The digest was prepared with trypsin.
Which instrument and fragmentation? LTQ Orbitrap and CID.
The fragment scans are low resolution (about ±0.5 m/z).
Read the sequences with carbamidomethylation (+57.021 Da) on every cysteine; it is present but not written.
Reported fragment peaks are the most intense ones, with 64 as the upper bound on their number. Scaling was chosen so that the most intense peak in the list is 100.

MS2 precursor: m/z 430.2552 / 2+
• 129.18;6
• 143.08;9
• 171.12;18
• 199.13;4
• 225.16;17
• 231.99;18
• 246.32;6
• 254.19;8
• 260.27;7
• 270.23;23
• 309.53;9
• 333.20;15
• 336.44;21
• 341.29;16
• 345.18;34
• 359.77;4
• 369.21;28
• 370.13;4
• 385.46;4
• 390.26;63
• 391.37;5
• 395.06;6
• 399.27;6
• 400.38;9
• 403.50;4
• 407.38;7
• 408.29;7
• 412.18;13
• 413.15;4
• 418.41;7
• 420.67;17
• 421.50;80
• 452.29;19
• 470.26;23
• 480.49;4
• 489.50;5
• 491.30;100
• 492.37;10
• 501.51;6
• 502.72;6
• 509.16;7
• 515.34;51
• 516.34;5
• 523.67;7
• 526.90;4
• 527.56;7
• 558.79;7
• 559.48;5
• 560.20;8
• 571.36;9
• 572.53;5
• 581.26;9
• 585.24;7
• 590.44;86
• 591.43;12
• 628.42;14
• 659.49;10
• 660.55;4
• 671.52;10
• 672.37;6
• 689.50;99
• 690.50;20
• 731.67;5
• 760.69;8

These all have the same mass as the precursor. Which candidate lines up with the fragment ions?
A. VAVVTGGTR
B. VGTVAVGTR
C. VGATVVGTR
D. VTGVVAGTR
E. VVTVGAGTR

A: VAVVTGGTR. A count of matched b and y ions gives 13 for A, 3 for B, 3 for C, 4 for D and 6 for E.

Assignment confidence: 0.98
Ions assigned:
a2 143.08
b2 171.12
b3 270.23
y3 333.20
a4 341.29
y7²⁺ 345.18
b4 369.21
b4 13C 370.13
y4 390.26
y4 13C 391.37
p-H2O²⁺ 421.50
b5-H2O 452.29
b5 470.26
y5 491.30
y5 13C 492.37
y6 590.44
y6 13C 591.43
y7 689.50
y7 13C 690.50